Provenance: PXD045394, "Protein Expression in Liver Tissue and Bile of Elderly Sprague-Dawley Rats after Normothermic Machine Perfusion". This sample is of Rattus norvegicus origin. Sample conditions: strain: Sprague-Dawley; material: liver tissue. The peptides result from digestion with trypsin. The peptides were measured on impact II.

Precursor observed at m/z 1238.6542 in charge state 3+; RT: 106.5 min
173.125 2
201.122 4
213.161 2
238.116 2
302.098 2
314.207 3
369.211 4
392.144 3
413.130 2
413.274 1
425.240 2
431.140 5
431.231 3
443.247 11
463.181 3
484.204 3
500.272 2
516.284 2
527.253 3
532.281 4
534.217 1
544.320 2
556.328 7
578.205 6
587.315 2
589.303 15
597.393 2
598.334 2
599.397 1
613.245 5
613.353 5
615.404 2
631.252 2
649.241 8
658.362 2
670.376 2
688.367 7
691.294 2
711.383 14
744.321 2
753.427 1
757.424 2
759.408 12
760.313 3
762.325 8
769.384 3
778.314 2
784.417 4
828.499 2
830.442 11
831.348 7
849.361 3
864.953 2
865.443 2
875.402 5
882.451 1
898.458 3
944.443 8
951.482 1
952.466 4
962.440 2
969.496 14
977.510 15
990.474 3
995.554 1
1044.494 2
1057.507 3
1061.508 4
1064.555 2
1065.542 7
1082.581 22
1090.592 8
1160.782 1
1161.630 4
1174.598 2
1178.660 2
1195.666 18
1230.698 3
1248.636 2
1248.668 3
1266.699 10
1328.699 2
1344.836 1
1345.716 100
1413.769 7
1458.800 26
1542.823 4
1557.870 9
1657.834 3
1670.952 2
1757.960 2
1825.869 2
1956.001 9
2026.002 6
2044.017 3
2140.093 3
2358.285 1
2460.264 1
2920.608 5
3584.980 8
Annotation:
ion	m/z
y(4)	431.231
y(5) +T	532.281
y(6) +G	589.303
y(7) +V	688.367
y(8) +A	759.408
y(9) +A	830.442
y(10) +F	977.510
y(11) +L	1090.592
y(12) +A	1161.630
y(13) +S	1248.668
y(14) +P	1345.716
y(15) +L	1458.800
y(16) +V	1557.870
y(17) +L	1670.952
b(2) +SL	201.122
b(3) +L	314.207
b(4) +E	443.247
b(5) +L	556.328
b(6) +G	613.353
b(7) +G	670.376
b(8) +N	784.417
b(9) +N	898.458
b(10) +A	969.496
b(11) +I	1082.581
b(12) +I	1195.666
b(13) +A	1266.699
b(14) +F	1413.769
b(15) +E	1542.823
b(16) +D	1657.834
b(20)	2044.017
y(14)-17	1328.699
b(4)-18	425.240
b(10)-18	951.482
b(10)-17	952.466
b(11)-17	1065.542
b(20)-18	2026.002
int. LV	213.161
int. DAD	302.098
int. LPSA	369.211
int. FED	392.144
int. LSLV	413.274
int. EDAD	431.140
int. AFED	463.181
int. PSALFA	587.315
Suggested sequence: SLLELGGNNAIIAFEDADLSLVLPSALFAAVGTAGQR
P(correct): 99%
Also possible: none in contention
Modified residues: none; Monoisotopic mass: 3712.9676 Da; Explained intensity: 69%; Bond coverage: 29 of 36; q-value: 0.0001; From protein: Alpha-aminoadipic semialdehyde dehydrogenase (Aldh7a1, Q64057); Protein positions: 293-329; Organism: Rattus norvegicus; Neutral mass: 3712.941 Da; Stretches of unproven order: S1-L2, A17-S20, A34-R37